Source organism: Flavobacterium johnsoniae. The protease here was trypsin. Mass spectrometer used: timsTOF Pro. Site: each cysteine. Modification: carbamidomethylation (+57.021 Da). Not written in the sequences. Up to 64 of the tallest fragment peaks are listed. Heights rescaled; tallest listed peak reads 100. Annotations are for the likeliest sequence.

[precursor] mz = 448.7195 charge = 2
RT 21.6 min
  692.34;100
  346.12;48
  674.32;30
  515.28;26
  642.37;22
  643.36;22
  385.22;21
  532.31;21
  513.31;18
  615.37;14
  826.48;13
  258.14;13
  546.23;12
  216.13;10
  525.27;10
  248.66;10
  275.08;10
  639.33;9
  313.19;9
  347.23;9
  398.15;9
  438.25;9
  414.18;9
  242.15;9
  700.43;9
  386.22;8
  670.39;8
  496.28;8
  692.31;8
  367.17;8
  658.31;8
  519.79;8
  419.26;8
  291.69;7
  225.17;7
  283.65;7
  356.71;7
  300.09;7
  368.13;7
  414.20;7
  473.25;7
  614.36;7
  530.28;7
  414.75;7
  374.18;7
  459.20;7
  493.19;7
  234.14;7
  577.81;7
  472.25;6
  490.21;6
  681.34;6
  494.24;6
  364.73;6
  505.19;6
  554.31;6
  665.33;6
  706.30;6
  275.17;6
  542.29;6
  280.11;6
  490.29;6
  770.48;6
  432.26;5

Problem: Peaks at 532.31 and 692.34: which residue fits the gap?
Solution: The peaks are 160.03 apart, matching cysteine (C) with carbamidomethylation with residue mass 160.03.

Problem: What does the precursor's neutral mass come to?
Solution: Taking the proton mass 1.00728 off the m/z and then multiplying by 2 gives 895.424 Da.

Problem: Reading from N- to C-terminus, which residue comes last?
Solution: K (lysine).

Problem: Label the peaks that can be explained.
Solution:
234.14: y2 +SK
347.23: y3 +I
532.31: y5 +NA
692.34: y6 +C
216.13: y2-18
515.28: y5-17
258.14: y5-17^2
674.32: y6-18
346.12: int CNA
459.20: int CNAI

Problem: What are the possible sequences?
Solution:
1. GFCNAISK (0.99)

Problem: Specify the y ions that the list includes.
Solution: y2, y3, y5 and y6.

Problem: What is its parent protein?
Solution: Uncharacterized protein (SAMN05444388_101168, A0A1M5FYG5), residues 69 to 76.

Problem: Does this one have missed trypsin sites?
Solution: None.

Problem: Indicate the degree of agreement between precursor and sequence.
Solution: The m/z calculates to 448.7184, so the error is +2.5 ppm.